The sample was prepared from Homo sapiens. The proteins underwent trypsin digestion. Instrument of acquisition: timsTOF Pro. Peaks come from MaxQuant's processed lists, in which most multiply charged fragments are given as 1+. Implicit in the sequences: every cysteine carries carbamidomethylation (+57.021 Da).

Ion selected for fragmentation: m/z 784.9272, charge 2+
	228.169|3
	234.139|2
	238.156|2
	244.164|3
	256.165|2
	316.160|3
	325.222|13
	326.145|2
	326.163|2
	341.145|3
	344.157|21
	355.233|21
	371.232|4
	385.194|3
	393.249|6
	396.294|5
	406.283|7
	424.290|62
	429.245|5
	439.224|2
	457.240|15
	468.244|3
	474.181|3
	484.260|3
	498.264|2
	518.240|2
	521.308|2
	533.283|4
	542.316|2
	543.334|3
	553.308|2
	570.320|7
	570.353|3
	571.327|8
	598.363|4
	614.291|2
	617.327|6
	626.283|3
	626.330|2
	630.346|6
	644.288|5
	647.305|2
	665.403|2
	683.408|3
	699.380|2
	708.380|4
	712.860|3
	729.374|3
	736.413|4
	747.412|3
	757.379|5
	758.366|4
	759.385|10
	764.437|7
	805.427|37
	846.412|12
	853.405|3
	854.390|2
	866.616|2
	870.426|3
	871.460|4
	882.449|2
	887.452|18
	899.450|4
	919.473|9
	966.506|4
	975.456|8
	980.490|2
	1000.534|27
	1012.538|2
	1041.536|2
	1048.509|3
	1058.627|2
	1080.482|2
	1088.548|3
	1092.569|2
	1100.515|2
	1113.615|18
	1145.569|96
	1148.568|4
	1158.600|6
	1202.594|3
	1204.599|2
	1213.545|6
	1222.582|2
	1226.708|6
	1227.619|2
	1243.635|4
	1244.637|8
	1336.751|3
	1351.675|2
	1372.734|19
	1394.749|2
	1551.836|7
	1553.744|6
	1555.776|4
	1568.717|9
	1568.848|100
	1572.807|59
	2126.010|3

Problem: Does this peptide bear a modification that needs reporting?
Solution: No modifications to list.

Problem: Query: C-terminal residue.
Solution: K, lysine.

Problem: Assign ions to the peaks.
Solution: 393.25 [y3 +VFK], 708.38 [y6 +PSM], 805.43 [y7 +P], 919.47 [y8 +N], 1048.51 [y9 +E], 1145.57 [y10 +P], 1244.64 [y11 +V], 1372.73 [y12 +K], 736.41 [y13^2 +V], 325.22 [b3 +PVK], 424.29 [b4 +V], 764.44 [b7 +PEN], 1227.62 [y11-NH3], 406.28 [b4-H2O], 747.41 [b7-NH3], 1158.60 [b11-H2O], 1568.85 [parent], 341.15 [int. PEN]

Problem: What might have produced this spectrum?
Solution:
  PVKVPENPPSMVFK (prob. 99%)

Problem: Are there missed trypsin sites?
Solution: The sequence shows 1: after K3.

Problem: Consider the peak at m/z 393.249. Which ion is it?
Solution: The peak at m/z 393.249 is y3: the last 3 residues (VFK), charge 1+.

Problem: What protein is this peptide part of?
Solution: Transgelin (TAGLN, Q01995), residues 76 to 89.

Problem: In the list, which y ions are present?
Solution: y3, y6, y7, y8, y9, y10, y11, y12 and y13.